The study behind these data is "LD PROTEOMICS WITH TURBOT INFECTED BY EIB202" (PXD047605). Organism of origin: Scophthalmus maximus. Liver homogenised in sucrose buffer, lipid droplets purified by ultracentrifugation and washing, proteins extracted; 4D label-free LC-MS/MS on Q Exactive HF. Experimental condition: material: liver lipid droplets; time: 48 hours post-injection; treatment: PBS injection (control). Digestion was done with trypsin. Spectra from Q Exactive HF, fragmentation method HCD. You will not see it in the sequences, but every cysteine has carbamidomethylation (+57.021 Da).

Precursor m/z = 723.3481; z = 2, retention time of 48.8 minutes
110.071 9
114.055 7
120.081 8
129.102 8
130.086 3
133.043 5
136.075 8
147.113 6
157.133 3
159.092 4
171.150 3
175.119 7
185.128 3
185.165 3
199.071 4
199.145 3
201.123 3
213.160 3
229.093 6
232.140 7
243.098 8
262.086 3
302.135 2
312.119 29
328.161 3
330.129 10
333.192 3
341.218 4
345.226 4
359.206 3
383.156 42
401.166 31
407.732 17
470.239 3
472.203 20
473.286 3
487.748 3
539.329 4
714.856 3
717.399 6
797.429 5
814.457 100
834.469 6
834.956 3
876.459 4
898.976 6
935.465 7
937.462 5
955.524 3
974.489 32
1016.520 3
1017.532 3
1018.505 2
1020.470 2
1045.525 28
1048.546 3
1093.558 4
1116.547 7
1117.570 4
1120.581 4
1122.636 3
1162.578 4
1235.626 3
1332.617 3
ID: (ac)-AESAACPPFQLGR
Match confidence: 99%
Alternative assignments: none in contention
PTMs: acetylation on the N-terminus
Calculated mass: 1444.6769 Da
Precursor error: +3.3 ppm
Share of listed intensity explained: 70%
Bonds covered: 11 of 12
Observed mass: 1444.682 Da
Fragment matches:
y(1)+ 175.12
y(2)+ 232.14
y(3)+ 345.23
y(4)+ 473.29
y(6)+ 717.40
y(6)++ 359.21
y(7)+ 814.46
y(7)++ 407.73
y(8)+ 974.49
y(8)++ 487.75
y(9)+ 1045.53
b(1)+ 114.06
b(2)+ 243.10
b(3)+ 330.13
b(4)+ 401.17
b(5)+ 472.20
y(7)-NH3+ 797.43
b(3)-H2O+ 312.12
b(4)-H2O+ 383.16
a(3)+ 302.14
internal PPFQ 470.24
immonium F 120.08
immonium C(cam) 133.04